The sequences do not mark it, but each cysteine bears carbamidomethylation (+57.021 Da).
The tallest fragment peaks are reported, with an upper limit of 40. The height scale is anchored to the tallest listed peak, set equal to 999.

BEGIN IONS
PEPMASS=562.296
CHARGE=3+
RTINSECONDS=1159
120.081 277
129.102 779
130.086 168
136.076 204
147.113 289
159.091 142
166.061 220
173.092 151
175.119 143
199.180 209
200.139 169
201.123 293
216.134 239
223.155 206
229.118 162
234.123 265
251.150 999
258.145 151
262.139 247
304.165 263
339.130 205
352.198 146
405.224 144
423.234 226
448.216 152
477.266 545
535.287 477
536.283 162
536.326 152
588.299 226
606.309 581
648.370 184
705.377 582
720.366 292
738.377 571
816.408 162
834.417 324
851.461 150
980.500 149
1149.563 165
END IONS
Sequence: LHTAISDLEVESKDK (prob. 0.99)
Formula: C72H121N19O27
Monoisotopic mass: 1683.8679 Da
Share of listed intensity explained: 70%
Bonds covered: 11 of 14
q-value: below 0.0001
Source protein: Valine--tRNA ligase (valS, B6EMT0)
Protein positions: 179-193
Species: Aliivibrio salmonicida
Measured neutral mass: 1683.866 Da
Order not fixed by the main ion series: L1-H2, S6-D7, S12-K13
Fragment matches:
m/z 147.113: y1
m/z 262.139: y2
m/z 477.266: y4
m/z 606.309: y5
m/z 705.377: y6
m/z 834.417: y7
m/z 1149.563: y10
m/z 251.150: b2
m/z 352.198: b3
m/z 423.234: b4
m/z 738.377: b7
m/z 851.461: b8
m/z 980.500: b9
m/z 129.102: y1-H2O
m/z 130.086: y1-NH3
m/z 588.299: y5-H2O
m/z 816.408: y7-H2O
m/z 405.224: b4-H2O
m/z 720.366: b7-H2O
m/z 223.155: a2
m/z 173.092: internal-TA
m/z 201.123: internal-IS
m/z 216.134: internal-SK
m/z 229.118: internal-DL

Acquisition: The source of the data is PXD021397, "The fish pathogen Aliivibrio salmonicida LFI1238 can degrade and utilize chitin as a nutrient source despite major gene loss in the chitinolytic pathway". Species of origin: Aliivibrio salmonicida LFI1238. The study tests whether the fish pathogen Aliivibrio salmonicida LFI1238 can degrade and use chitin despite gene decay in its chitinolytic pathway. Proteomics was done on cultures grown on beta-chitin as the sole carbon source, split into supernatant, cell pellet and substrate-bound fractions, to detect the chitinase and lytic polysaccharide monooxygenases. Sample details: strain: LFI1238; medium: minimal medium with 1% beta-chitin as sole carbon source; time: mid-exponential phase. Digestion of the proteins employed trypsin. How were the spectra acquired? On Q Exactive, using HCD.